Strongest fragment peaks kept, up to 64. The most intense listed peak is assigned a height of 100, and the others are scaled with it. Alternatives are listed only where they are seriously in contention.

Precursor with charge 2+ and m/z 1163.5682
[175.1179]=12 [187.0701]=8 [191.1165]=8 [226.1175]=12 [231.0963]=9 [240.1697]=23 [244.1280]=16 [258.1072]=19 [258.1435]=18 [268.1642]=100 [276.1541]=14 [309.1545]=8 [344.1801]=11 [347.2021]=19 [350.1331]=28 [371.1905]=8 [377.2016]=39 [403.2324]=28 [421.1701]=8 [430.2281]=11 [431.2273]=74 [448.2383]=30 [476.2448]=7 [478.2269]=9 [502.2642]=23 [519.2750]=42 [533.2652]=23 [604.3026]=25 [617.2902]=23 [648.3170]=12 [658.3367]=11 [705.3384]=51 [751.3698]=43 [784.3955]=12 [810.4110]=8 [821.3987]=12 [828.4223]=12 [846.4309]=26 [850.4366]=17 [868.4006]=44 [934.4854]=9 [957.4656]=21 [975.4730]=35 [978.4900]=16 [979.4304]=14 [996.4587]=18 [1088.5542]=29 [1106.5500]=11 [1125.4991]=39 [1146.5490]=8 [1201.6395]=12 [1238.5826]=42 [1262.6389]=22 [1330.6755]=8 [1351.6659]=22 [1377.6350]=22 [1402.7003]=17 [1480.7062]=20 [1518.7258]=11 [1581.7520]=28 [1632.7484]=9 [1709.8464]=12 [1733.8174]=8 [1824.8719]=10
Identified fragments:
mz,ion
276.1541,y2 +EK
377.2016,y3 +T
448.2383,y4 +A
519.2750,y5 +A
648.3170,y6 +E
705.3384,y7 +G
868.4006,y8 +Y
996.4587,y9 +Q
1125.4991,y10 +E
1238.5826,y11 +I
1351.6659,y12 +I
1480.7062,y13 +E
1581.7520,y14 +T
1709.8464,y15 +K
1824.8719,y16 +D
268.1642,b3 +(+26.02)-AGI
431.2273,b4 +Y
502.2642,b5 +A
617.2902,b6 +D
846.4309,b8 +KT
975.4730,b9 +E
1088.5542,b10 +I
1201.6395,b11 +I
1330.6755,b12 +E
258.1435,y2-H2O
430.2281,y4-H2O
979.4304,y9-NH3
828.4223,b8-H2O
957.4656,b9-H2O
240.1697,a3
403.2324,a4
187.0701,internal AD
231.0963,internal TE
244.1280,internal DK
258.1072,internal EQ
344.1801,internal TEI
350.1331,internal YAD
371.1905,internal IEQ
421.1701,internal EQY
478.2269,internal YADK
Peptide: (+26.02)-AGIYADKTEIIEQYGEAATEK - 0.90
PTMs: an acetaldehyde adduct on the N-terminus | Error: -6.8 ppm | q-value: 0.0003 | Protein: Short-chain dehydrogenase/reductase SDR (Fjoh_3192, A5FF05) | Taxon: Flavobacterium johnsoniae | Observed mass: 2325.122 Da | Order not fixed by the main ion series: A1-I3, E20-K21

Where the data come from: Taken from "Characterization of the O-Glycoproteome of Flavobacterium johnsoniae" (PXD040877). The sample analysed here came from Flavobacterium johnsoniae UW101. Experimental condition: strain: UW101; material: soluble fraction; extract: SDS-PAGE gel bands, trypsin digest. The digestion used trypsin. Measurements were performed with Orbitrap Fusion Lumos as the instrument.